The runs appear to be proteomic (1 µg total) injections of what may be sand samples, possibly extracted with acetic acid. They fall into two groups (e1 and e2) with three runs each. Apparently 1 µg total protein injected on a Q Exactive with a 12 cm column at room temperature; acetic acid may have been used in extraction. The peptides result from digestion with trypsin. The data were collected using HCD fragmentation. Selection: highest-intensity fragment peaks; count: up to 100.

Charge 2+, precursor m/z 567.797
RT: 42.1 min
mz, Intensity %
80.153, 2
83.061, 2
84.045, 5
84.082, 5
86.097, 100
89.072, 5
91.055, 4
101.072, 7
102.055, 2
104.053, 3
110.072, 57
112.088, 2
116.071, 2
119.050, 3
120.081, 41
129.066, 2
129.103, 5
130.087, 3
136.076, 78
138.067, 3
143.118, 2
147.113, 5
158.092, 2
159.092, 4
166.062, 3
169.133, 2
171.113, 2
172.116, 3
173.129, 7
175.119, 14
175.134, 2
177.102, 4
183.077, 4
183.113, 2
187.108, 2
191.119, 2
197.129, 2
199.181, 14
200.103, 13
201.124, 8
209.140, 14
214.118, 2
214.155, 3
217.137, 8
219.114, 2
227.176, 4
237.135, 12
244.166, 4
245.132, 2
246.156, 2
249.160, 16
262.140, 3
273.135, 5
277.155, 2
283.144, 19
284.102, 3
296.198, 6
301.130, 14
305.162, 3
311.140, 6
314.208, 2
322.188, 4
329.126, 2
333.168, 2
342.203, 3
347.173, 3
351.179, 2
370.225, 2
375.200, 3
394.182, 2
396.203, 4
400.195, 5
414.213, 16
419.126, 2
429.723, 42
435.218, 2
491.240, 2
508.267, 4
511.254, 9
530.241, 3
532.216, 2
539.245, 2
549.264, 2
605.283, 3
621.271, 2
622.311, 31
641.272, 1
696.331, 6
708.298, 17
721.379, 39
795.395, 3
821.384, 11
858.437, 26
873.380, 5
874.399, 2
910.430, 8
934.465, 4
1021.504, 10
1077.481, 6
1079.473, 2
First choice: ISIISMDEAR
Probability correct: 98%
PTMs: none
Cleavages seen: 8 of 9
Precursor neutral mass: 1133.579 Da
Residues the ladder does not order: M6-D7
Ions assigned: immonium E-H2O 84.045 | immonium L/I 86.097 | immonium E 102.055 | immonium M 104.053 | immonium R-NH3 112.088 | y_1-NH3 158.092 | a_2 173.129 | y_1 175.119 | b_2-H2O 183.113 | b_2 201.124 | y_2 246.156 | b_3-H2O 296.198 | y_5++ 311.140 | b_3 314.208 | y_3 375.200 | y_9++ 511.254 | y_5 621.271 | y_6 708.298 | y_7 821.384 | y_8 934.465 | y_9 1021.504
Probably mixed in: IYHVNWFR/2 at m/z 567.80, with b_2 277.155 | y_2 322.188 | b_3 414.213 | y_3 508.267 | y_4 622.311 | y_5 721.379 | y_6 858.437